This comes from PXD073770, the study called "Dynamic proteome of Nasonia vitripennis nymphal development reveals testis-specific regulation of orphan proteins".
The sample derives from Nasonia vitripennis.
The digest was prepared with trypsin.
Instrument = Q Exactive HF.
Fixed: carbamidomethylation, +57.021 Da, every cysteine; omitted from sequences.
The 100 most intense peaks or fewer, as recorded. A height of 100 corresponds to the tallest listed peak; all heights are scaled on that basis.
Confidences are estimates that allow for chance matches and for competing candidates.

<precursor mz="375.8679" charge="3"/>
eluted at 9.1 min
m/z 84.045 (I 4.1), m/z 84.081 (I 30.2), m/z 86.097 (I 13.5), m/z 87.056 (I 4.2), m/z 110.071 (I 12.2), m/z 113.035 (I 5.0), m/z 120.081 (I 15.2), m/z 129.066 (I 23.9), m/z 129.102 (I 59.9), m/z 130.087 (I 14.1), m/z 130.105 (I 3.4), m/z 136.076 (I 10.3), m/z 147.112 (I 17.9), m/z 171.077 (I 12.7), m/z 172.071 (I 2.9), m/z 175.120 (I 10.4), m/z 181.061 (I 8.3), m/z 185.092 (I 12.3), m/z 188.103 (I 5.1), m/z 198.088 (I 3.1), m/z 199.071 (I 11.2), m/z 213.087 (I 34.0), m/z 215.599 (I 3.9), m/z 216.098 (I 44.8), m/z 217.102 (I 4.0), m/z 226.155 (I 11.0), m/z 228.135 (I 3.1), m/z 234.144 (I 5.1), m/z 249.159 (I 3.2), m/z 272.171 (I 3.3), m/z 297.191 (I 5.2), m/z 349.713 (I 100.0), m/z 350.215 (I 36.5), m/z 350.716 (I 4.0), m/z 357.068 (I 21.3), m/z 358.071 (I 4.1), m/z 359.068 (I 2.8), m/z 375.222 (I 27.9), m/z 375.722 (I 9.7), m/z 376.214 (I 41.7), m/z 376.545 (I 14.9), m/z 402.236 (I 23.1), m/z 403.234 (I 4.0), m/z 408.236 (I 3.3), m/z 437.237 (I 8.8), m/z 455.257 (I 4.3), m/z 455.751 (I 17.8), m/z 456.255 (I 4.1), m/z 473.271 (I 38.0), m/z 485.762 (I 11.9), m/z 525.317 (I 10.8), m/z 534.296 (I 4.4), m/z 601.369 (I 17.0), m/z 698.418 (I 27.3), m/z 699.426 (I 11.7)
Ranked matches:
* TNPDPKAPASK: very high, 99%
Formula: C48H80N14O17 | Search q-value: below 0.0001 | Protein match: Medium-chain specific acyl-CoA dehydrogenase, mitochondrial (100114108, A0A7M7QWU1) | Position in protein: 197-207 | Species: Nasonia vitripennis | Order taken from the database: T1-N2, P3-D4, P8-A9
Ion assignments: y1 (147.112), y2 (234.144), y4 (402.236), y5 (473.271), y6 (601.369), y7 (698.418), y7 2+ (349.713), y9 2+ (455.751), b2 (216.098), y1-H2O (129.102), y1-NH3 (130.087), y5-H2O (455.257), y5-H2O 2+ (228.135), b2-H2O (198.088), b2-NH3 (199.071), a2 (188.103), int. PD-CO (185.092), int. PD (213.087), int. PK (226.155), int. PKA (297.191), immonium K-NH3 (84.081), immonium N (87.056), y1-H2O M+1 (130.105), b2 M+1 (217.102), y7 2+ M+1 (350.215), y7 2+ M+2 (350.716), y9 2+ M+1 (456.255), y7 M+1 (699.426)